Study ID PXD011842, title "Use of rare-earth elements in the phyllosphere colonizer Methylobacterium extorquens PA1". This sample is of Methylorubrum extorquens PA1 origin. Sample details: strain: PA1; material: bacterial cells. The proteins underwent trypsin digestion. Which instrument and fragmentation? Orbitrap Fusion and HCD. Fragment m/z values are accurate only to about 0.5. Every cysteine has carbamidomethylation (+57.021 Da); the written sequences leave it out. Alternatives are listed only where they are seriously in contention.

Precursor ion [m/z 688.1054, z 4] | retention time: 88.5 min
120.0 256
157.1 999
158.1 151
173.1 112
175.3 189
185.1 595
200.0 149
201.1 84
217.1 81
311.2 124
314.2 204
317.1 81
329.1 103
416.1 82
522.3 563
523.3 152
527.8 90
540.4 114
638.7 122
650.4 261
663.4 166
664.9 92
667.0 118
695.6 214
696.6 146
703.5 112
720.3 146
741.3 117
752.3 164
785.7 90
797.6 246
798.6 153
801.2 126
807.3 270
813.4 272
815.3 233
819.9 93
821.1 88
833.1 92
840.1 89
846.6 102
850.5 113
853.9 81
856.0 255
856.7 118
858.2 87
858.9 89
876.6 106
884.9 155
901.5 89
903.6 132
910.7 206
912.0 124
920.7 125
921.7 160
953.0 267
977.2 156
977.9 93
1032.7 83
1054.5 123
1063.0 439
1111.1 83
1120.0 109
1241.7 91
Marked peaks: a2+ or y1-H2O+ 157.1, b2+ 185.1, y4+ 522.3, y18++ 1063.0, y5+ 650.4, F immonium 120.0, b17++ or y23+++ 856.0, y6+ 797.6, y7+ 910.7, b3+ 314.2, y1+ 175.3, b19++ 977.2, y6+ M+1 798.6, y4+ M+1 523.3, b14++ 720.3, b18++ 920.7, y14++ or b9+ 846.6
Rank 1: ALEAGALGYVLKDHASNELFQAFER (firm)
Matched intensity: 46%; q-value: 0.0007; Measured neutral mass: 2748.392 Da; Stretches of unproven order: A1-L2, A4-L7, G8-H14, A15-E18, A22-E24